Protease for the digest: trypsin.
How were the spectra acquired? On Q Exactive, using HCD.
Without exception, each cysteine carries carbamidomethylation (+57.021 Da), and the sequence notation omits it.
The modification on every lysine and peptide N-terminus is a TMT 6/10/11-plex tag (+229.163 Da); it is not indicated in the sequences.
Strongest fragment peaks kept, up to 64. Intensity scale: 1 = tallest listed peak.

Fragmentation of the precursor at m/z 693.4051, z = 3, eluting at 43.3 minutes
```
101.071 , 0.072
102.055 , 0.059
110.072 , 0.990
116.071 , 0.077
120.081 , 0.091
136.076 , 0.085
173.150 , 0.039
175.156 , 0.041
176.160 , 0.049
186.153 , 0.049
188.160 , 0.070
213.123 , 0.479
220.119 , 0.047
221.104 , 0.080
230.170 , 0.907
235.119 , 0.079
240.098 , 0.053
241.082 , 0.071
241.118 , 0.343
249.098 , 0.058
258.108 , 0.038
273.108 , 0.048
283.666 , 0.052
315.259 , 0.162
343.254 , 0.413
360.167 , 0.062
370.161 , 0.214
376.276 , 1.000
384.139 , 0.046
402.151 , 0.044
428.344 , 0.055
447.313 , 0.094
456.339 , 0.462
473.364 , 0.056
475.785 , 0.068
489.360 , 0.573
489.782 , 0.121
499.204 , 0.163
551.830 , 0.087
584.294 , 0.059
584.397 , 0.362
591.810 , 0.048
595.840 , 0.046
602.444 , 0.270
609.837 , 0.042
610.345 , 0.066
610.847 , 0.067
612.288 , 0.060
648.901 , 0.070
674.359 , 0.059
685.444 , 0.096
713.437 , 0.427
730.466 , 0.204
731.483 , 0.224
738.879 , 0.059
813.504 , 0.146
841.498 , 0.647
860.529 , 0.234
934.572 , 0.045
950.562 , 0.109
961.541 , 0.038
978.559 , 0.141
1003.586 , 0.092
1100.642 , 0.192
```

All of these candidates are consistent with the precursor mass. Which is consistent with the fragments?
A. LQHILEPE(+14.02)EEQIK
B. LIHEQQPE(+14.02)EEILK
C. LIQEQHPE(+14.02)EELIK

C; LIQEQHPE(+14.02)EELIK.

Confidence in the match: 0.90
Peak labels: 376.276 = y1+; 489.360 = y2+; 602.444 = y3+; 731.483 = y4+; 860.529 = y5+; 1003.586 = y6+; 1100.642 = y7+; 343.254 = b1+; 456.339 = b2+; 584.397 = b3+; 713.437 = b4+; 841.498 = b5+; 978.559 = b6+; 489.782 = b6++; 609.837 = b8++; 674.359 = b9++; 738.879 = b10++; 610.345 = y8-H2O++; 315.259 = a1+; 428.344 = a2+; 685.444 = a4+; 813.504 = a5+; 950.562 = a6+; 213.123 = int(PE(+14.02)-CO); 235.119 = int(HP); 240.098 = int(QE-H2O); 241.118 = int(PE(+14.02)); 258.108 = int(QE); 273.108 = int(E(+14.02)E); 370.161 = int(PE(+14.02)E); 384.139 = int(E(+14.02)EE-H2O); 402.151 = int(E(+14.02)EE); 499.204 = int(PE(+14.02)EE); 612.288 = int(PE(+14.02)EEL); 101.071 = immonium Q; 102.055 = immonium E; 110.072 = immonium H; 230.170 = intact tag; 610.847 = y8-H2O++ 13C